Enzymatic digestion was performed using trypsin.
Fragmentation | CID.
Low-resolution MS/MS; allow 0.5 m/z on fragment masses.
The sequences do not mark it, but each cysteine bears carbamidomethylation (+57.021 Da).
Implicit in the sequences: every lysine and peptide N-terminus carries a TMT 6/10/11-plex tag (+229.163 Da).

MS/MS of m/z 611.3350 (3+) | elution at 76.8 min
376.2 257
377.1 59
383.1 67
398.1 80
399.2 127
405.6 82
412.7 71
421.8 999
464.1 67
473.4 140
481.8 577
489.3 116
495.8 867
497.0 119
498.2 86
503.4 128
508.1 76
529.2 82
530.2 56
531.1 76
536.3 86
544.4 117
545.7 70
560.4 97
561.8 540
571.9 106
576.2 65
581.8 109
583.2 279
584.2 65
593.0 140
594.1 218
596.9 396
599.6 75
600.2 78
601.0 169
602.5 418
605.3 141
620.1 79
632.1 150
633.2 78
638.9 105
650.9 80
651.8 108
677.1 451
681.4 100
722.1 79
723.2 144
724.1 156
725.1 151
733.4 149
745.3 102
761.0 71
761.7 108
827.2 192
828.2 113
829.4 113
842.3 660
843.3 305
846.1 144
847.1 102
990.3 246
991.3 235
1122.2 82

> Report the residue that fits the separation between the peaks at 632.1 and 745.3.
Gap of 113.2 observed, consistent with residue mass 113.1 for leucine or isoleucine (L/I).

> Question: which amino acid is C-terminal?
Arginine [R].

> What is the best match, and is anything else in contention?
WIPSNYPITENIR
Probability: 99%

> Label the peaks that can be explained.
- y7-H2O^2+, 412.7
- y7^2+, 421.8
- b6^2+, 495.8
- y8^2+, 503.4
- b2, 529.2
- y4, 531.1
- b7^2+, 544.4
- y9^2+, 560.4
- b8^2+, 601.0
- parent-H2O^3+, 605.3
- y5, 632.1
- y5 isotope, 633.2
- y6, 745.3
- b5, 827.2
- b5 isotope, 828.2
- b12^2+, 829.4
- y7, 842.3
- y7 isotope, 843.3
- b6, 990.3

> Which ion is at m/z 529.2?
The ion at m/z 529.2 is b2, corresponding to the first 2 residues (WI), charge 1+.